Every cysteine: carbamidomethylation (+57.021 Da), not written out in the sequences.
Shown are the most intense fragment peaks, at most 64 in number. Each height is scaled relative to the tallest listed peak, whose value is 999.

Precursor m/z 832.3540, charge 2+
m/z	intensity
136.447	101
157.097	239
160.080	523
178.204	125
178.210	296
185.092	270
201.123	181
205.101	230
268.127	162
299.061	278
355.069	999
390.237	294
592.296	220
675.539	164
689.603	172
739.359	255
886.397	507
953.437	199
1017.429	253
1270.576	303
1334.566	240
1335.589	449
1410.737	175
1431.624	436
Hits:
#1 MTPSTEMM[Oxidation]FSDGSVK 0.85
#2 MTPSTEM[Oxidation]MFSDGSVK 0.10
The doubt is over which residue is modified.
Monoisotopic mass: 1662.6939 Da
Precursor mass error: -0.3 ppm
Explained intensity: 37%
Backbone bonds with an ion: 7 of 14
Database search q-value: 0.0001
Protein match: Eukaryotic translation initiation factor 2D (LOC113502877, A0A7E5WI95)
Measured neutral mass: 1662.693 Da
Residues whose order the peaks leave open: M1-T2, S4-E6, S10-D11, G12-K15
Marked peaks for the leading candidate:
  205.10 a(2)
  390.24 y(4)
  592.30 y(6)
  739.36 y(7)
  886.40 y(8)
  953.44 y(9)-CH4SO
  1017.43 y(9)
  1334.57 y(12)
  1431.62 y(13)

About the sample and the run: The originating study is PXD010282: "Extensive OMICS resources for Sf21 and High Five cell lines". Organisms in this study: Spodoptera frugiperda and Trichoplusia ni. Enzymatic digestion was performed using trypsin. Peaks come from MaxQuant's processed lists, in which most multiply charged fragments are given as 1+.